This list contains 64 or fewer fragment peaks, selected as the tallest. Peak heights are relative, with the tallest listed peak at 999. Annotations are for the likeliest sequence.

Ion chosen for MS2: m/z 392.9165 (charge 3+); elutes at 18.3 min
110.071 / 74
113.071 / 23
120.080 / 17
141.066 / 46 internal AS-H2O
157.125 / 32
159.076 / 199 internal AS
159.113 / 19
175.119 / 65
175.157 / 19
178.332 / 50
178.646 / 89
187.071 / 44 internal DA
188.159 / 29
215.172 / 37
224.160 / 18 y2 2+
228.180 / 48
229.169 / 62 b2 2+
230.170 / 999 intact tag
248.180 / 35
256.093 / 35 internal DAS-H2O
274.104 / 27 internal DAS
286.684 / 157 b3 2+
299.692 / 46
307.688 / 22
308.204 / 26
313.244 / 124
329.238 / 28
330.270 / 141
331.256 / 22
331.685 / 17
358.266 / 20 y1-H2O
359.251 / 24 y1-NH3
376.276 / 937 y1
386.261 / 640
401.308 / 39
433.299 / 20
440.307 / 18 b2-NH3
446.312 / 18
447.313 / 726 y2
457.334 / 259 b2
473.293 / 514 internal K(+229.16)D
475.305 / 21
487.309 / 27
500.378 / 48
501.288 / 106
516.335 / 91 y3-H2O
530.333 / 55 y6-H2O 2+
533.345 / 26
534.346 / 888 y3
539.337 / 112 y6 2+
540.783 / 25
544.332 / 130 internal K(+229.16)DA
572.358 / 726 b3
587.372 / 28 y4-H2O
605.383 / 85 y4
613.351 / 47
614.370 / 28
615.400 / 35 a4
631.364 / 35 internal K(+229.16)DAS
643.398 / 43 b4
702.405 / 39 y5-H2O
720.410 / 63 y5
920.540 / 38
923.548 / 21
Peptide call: VK(+229.16)DASAK(+229.16) - very strong, 99%
Mods: a TMT 6/10/11-plex tag on K2 and a TMT 6/10/11-plex tag on K7
Precursor error: -0.3 ppm
Protein: Sorting nexin-6 (SNX6, Q9UNH7)
Species: Homo sapiens
Precursor neutral mass: 1175.728 Da
Order not fixed by the main ion series: none

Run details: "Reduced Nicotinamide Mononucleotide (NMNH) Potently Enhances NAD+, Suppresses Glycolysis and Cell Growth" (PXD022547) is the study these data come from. Sample source (organism): Homo sapiens. The protease here was trypsin. Run on Orbitrap Fusion Lumos, fragmented with HCD.